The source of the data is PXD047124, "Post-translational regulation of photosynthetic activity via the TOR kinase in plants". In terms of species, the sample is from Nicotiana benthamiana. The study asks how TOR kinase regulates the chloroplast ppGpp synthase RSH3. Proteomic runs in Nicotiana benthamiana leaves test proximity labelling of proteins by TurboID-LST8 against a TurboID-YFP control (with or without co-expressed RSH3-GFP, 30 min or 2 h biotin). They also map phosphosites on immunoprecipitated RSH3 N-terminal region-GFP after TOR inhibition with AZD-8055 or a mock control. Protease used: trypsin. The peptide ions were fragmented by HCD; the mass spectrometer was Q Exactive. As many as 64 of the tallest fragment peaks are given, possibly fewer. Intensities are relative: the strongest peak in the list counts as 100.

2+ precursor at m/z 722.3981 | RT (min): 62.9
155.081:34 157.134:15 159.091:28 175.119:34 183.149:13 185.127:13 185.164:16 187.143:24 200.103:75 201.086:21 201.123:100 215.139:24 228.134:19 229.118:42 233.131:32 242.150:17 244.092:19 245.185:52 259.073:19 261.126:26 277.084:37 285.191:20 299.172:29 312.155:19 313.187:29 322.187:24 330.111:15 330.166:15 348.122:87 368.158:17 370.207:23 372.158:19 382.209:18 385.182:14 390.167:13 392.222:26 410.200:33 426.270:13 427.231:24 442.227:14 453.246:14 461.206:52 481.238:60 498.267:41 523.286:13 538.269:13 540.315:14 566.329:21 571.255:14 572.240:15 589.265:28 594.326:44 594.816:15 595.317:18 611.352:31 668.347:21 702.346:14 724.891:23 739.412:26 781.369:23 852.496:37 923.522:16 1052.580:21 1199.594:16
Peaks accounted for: 200.103 b3; 245.185 y2; 285.191 a4; 299.172 internal ALN; 313.187 b4; 330.111 internal AEM[Oxidation]-H2O; 348.122 internal AEM[Oxidation]; 370.207 internal AALN; 372.158 internal EM[Oxidation]L-H2O; 390.167 internal EM[Oxidation]L; 392.222 y3; 410.200 b5-NH3; 426.270 internal AIQI; 427.231 b5; 442.227 internal QIAE; 461.206 internal IAEM[Oxidation]; 481.238 b6-NH3; 498.267 b6; 594.326 b7-NH3; 611.352 b7; 739.412 b8; 852.496 b9; 923.522 b10; 1052.580 b11; 1199.594 b12
Suggested sequence: GAALNAIQIAEM[Oxidation]LL
P(correct): 99%
Intensity explained: 48%; Order not shown by the fragments: G1-A3